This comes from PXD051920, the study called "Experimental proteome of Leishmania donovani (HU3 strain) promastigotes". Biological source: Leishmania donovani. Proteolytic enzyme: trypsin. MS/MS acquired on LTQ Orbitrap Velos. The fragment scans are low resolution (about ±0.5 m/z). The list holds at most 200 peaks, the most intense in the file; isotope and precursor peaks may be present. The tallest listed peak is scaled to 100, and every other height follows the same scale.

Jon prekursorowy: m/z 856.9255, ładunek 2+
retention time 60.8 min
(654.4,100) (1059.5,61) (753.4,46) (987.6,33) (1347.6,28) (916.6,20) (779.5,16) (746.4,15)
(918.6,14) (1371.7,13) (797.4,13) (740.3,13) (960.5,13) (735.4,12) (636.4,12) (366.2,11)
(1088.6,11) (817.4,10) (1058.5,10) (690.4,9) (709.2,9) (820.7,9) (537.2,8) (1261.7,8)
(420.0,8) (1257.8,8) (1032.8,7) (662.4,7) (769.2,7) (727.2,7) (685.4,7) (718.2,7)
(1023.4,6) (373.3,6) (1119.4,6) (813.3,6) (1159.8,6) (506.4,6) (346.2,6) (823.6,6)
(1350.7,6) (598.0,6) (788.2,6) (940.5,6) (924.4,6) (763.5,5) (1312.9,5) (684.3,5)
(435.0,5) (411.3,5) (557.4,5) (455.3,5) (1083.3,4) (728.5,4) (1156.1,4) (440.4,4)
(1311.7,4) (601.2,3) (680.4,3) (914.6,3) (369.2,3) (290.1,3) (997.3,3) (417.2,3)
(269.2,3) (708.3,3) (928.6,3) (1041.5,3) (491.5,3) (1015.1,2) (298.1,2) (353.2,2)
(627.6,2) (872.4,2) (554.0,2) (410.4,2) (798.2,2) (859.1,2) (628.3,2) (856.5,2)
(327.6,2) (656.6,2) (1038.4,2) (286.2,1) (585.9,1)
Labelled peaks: 366.2 [b3]; 654.4 [y6]; 708.3 [b7-H2O]; 735.4 [y7-H2O]; 753.4 [y7]; 797.4 [b8]; 798.2 [b8 13C]; 916.6 [y8]; 960.5 [b9]; 987.6 [y9]; 1058.5 [y10]; 1059.5 [b10]; 1347.6 [y13]
Proposed sequence: DHISTTAAYVPHTSGR - very strong, 99%
Theoretical neutral mass: 1711.8278 Da
Matched intensity: 47%
Bond coverage: 6 of 15
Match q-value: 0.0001
Residues whose order the peaks leave open: D1-I3, S4-T6, P11-R16